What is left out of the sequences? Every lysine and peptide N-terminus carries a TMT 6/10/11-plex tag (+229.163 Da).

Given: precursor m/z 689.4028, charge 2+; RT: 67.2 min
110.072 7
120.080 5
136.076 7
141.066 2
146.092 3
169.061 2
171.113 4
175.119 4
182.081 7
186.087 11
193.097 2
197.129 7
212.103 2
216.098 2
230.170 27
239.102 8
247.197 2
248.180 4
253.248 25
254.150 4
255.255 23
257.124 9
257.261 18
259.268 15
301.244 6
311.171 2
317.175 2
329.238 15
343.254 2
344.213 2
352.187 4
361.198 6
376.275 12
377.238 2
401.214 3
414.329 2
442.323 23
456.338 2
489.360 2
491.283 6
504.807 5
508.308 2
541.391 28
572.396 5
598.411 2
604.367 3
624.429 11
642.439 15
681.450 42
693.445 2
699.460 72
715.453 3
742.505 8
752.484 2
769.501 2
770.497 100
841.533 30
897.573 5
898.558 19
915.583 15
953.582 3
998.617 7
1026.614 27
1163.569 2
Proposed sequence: VLVTGAAGQIGY, confident, 99%
Elemental formula: C60[13C]4H105N14[15N]O18; Matched intensity: 69%; Bond coverage: 11 of 11; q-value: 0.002; Observed mass: 1376.791 Da; Cleavage: one end was not made by the enzyme; Order not fixed by the main ion series: none
Matched peaks:
b6 770.497
b5 699.460
b5-H2O 681.450
b7 841.533
b3 541.391
b9 1026.614
cleaved tag 230.170
b2 442.323
b8 898.558
b4 642.439
b1 329.238
int. GQ 186.087
b4-H2O 624.429
int. AGQ 257.124
a6 742.505
y2 239.102
a9 998.617
y1 182.081
Imm-Y 136.076
a1 301.244
y3 352.187
int. IG 171.113
a2 414.329
b6-H2O 752.484

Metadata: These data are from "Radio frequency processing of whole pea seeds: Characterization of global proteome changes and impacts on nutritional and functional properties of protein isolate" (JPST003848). Taxonomy: Lathyrus oleraceus subsp. oleraceus. Sample conditions: material: seed protein isolate. Digestion was done with trypsin. Analysis was carried out on Q Exactive.